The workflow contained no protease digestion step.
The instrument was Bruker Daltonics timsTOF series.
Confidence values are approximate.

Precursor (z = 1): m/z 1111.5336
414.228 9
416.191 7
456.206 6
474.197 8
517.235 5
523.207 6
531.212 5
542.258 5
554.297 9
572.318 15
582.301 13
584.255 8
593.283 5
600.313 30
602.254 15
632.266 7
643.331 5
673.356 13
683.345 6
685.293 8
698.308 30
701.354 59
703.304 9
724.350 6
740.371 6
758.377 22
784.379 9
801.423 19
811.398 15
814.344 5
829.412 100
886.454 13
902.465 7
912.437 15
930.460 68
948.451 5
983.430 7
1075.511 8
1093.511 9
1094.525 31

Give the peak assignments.
y6+ (698.308), y9+ (983.430), b4+ (414.228), b5+ (600.313), b6+ (701.354), b7+ (758.377), b8+ (829.412), b9+ (930.460), b5-H2O+ (582.301), b6-H2O+ (683.345), b7-H2O+ (740.371), b8-H2O+ (811.398), a5+ (572.318), a6+ (673.356), a8+ (801.423), a9+ (902.465), p-H2O+ (1093.511), internal WTGA (416.191), internal ADWT (474.197)

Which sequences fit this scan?
KVADWTGATY
ID confidence: near certain

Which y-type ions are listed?
y6 and y9.

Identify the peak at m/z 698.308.
At m/z 698.308 the ion is y6+, which denotes the last 6 residues (WTGATY), charge 1+.

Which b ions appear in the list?
b4, b5, b6, b7, b8 and b9.